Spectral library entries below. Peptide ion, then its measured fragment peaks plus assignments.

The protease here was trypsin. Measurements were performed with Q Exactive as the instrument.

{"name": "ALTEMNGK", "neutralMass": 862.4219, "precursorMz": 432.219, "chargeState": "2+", "peaks": [[102.0558, 4, "imm(E)"], [110.0717, 14], [112.0872, 3], [116.0169, 3], [120.0812, 8], [129.1023, 60, "y1-18"], [130.0862, 21, "y1-17"], [133.0431, 11], [136.0759, 27], [143.1180, 28], [147.1127, 23, "y1"], [157.1102, 3], [157.1335, 85, "a2"], [158.0924, 4], [161.0377, 4], [171.0764, 11], [171.1133, 15], [175.1192, 31], [179.0808, 4], [185.1284, 20, "b2"], [199.0532, 21], [199.0725, 13], [201.1229, 3], [203.1029, 3], [204.1350, 12, "y2"], [227.0488, 4], [231.0972, 13], [240.1348, 3], [244.0738, 5], [244.1667, 9], [246.1822, 4], [262.0854, 42], [287.1715, 16], [290.0804, 11], [294.1554, 3], [301.1514, 11, "y3-17"], [318.1782, 20, "y3"], [362.0258, 3], [368.1950, 3], [375.2375, 5], [380.6728, 3], [392.1712, 5], [393.1669, 5], [401.6855, 4], [423.7447, 3], [449.2173, 28, "y4"], [476.2816, 19], [505.2554, 5], [555.3271, 6], [556.3116, 3], [560.2477, 4, "y5-18"], [561.2627, 5], [573.3358, 100], [578.2579, 14, "y5"], [603.3079, 3], [618.3254, 4], [657.3643, 10], [679.3080, 57, "y6"], [680.3209, 10], [689.2948, 16], [693.3337, 33], [734.3508, 10], [735.3967, 4], [750.3320, 3]]}
Reliability: 98%